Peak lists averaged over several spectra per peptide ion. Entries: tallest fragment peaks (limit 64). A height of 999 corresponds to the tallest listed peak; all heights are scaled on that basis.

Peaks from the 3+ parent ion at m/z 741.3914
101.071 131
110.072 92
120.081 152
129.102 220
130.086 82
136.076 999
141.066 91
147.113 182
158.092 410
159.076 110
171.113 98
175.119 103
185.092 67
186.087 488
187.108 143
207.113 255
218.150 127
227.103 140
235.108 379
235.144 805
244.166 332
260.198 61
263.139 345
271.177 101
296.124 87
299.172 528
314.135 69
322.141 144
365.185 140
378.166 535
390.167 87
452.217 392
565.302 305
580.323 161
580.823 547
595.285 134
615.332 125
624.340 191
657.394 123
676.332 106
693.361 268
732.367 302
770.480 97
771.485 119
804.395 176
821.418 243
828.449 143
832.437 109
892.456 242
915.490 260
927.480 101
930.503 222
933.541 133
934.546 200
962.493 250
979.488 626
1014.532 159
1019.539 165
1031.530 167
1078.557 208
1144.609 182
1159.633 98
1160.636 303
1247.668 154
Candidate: NALANNGKFTLVSAQQLSM[+15.9949]AK, 99%
Modifications: oxidation on M19; Molecular formula: C95H160N28O31S; Monoisotopic mass: 2221.1525 Da; Explained intensity: 44%; From protein: Penicillin-binding protein activator LpoB (lpoB, P0AB38); Position in protein: 127-147; Species: Escherichia coli
Peak annotations: 147.113 -> y1 | 218.150 -> y2 | 365.185 -> y3 | 452.217 -> y4 | 565.302 -> y5 | 693.361 -> y6 | 821.418 -> y7 | 892.456 -> y8 | 979.488 -> y9 | 1078.557 -> y10 | 962.493 -> y18++ | 186.087 -> b2 | 299.172 -> b3 | 1031.530 -> b10 | 1144.609 -> b11 | 129.102 -> y1-H2O | 130.086 -> y1-NH3 | 676.332 -> y6-NH3 | 804.395 -> y7-NH3 | 828.449 -> y8-CH4SO | 915.490 -> y9-CH4SO | 930.503 -> y18-CH4SO++ | 158.092 -> a2 | 271.177 -> a3 | 101.071 -> immonium Q | 120.081 -> immonium F

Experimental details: The sample material stems from Escherichia coli. Fragmentation was carried out by HCD.